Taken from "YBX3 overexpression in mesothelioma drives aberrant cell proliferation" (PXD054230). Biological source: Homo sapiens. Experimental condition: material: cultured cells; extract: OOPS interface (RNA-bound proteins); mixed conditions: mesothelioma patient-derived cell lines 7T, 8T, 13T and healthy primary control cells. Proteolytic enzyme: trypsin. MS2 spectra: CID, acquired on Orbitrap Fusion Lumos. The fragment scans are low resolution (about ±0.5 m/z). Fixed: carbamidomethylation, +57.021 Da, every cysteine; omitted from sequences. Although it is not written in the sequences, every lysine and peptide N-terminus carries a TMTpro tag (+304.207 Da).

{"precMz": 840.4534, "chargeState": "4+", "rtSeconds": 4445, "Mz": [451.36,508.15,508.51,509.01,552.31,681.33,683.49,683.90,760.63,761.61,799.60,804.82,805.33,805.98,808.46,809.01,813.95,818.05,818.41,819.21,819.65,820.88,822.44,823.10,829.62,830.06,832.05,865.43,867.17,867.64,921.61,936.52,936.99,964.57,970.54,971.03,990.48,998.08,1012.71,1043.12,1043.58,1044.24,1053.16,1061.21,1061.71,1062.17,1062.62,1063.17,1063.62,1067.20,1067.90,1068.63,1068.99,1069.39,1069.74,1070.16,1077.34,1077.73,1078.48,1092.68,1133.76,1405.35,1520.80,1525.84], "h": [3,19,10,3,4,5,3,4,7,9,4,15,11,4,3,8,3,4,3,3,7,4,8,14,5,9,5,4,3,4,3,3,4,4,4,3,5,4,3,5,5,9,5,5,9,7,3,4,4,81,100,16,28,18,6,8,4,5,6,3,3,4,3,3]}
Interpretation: SCPSEVLVCTTSPDRPGPPTRPLVK [90%]
Modifications: only the fixed ones
Chemical formula: C133[13C]14H246N36[15N]4O44S2
Bond coverage: 8 of 24
Source protein: Fibronectin type III domain-containing protein 3B (FNDC3B, Q53EP0)
Protein positions: 557-581
Taxon: Homo sapiens
Neutral mass: 3357.784 Da
Residues whose order the peaks leave open: S1-C2, P3-E5, V8-S12, P13-R21, P22-L23
Labelled peaks: 804.82 b12-H2O++ or b12-NH3++, 761.61 y11++ or y18+++, 760.63 y4, 1077.73 b7, 552.31 b2, 867.64 y13++, 964.57 b6, 1405.35 b23++, 865.43 b5, 1520.80 b11-H2O, 451.36 y1